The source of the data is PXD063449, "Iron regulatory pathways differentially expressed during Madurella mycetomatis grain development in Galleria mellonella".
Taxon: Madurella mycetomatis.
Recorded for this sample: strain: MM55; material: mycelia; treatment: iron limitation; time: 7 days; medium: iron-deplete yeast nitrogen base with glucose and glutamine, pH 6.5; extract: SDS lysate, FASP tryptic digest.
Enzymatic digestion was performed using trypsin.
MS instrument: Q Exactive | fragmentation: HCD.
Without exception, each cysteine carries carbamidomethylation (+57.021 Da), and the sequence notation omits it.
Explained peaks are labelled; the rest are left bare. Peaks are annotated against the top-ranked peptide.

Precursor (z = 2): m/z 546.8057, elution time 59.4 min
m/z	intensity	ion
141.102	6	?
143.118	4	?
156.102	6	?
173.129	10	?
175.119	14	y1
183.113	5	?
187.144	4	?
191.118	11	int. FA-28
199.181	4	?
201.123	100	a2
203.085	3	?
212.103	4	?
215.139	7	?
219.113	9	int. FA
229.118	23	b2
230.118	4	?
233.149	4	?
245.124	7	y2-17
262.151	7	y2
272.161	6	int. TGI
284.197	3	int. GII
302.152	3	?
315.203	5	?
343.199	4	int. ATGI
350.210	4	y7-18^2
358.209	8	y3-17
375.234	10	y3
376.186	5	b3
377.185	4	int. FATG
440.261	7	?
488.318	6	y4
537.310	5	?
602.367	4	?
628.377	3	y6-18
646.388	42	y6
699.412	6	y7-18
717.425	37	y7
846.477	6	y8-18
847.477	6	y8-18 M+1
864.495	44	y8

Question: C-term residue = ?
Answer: It is arginine (R).

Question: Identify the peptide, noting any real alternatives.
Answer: DIFATGIISR
How sure: high, 99%

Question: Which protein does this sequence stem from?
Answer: Elongation factor 1-gamma 1 (MMYC01_204766, A0A175W7C5), residues 159 to 168.

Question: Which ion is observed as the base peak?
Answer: m/z: 201.123 | Ion: a2 | Description: the first 2 residues (DI), charge 1+, minus CO

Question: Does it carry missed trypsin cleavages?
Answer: None.

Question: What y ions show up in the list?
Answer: y1, y2, y3, y4, y6, y7 and y8.